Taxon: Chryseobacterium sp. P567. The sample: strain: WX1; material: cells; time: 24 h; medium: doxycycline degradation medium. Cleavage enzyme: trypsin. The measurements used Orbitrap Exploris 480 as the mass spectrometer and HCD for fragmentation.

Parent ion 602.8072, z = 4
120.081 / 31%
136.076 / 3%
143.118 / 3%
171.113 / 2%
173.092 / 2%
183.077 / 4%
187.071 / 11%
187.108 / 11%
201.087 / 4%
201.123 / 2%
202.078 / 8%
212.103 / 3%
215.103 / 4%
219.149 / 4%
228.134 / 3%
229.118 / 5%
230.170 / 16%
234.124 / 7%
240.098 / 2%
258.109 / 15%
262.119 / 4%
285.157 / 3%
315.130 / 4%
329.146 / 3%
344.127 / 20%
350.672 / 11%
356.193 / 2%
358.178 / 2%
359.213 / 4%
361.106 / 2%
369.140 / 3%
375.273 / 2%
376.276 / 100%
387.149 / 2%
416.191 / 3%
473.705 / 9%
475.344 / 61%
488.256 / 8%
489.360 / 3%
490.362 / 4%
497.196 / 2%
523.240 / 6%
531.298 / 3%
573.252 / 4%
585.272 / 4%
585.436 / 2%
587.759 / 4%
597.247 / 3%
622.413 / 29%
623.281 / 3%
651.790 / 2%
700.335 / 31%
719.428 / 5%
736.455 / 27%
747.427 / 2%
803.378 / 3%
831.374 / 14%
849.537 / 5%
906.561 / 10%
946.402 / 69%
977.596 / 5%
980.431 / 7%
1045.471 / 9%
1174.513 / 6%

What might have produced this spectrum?
(tmt)-EEDPMDVEAGEAGLNFVK(tmt)
Conf.: confident
Close rivals: -

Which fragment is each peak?
y1 376.276
b6 946.402
y2 475.344
b4 700.335
imm. F 120.081
y3 622.413
y4 736.455
DPM internal 344.127
tag ion 230.170
EAG internal 258.109
b5 831.374
GE internal 187.071
DV-CO internal 187.108
y6 906.561
b7 1045.471
b2 488.256
NF-CO internal 234.124
b8 1174.513
y7 977.596
VE internal 229.118
y5 849.537
y4-NH3 719.428
b1 359.213
DV internal 215.103
EA internal 201.087
GEAG internal 315.130
EA-H2O internal 183.077
b3-H2O 585.272
NF internal 262.119
LN internal 228.134
GLN internal 285.157
GL-CO internal 143.118
a5 803.378
AGEA internal 329.146
VE-CO internal 201.123
EA-CO internal 173.092
EAGE internal 387.149
EAG-H2O internal 240.098
GL internal 171.113
AGLN internal 356.193

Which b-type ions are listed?
b1, b2, b4, b5, b6, b7 and b8.

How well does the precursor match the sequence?
Against the calculated m/z of 602.8068, the error is +0.6 ppm.